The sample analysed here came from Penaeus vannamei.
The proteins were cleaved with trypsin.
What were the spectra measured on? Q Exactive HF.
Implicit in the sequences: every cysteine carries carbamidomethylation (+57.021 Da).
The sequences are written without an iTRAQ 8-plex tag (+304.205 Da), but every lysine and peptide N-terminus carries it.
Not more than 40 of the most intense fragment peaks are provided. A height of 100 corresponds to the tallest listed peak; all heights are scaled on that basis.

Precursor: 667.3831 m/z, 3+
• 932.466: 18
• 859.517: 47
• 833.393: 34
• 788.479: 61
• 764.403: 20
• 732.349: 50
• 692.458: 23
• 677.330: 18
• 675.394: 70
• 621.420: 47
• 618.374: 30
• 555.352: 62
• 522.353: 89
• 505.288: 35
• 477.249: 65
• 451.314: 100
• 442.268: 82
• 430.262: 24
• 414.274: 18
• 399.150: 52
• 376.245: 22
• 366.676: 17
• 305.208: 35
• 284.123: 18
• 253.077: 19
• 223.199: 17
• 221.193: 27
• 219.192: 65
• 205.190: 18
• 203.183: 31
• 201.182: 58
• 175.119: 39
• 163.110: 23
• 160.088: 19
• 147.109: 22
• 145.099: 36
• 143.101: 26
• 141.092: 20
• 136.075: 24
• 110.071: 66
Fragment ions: y1 = 451.314, y2 = 522.353, y3 = 621.420, y4 = 692.458, b1 = 376.245, b2 = 505.288, b3 = 618.374, b4 = 675.394, b5 = 788.479, b6 = 859.517
Peptide call: AEIGIAM(ox)GSGTAVAK (prob. 99%)
Modified residues: oxidation on M7; Theoretical neutral mass: 1999.1233 Da; Mass error: +2.1 ppm; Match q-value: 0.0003; Stretches of unproven order: M7-T11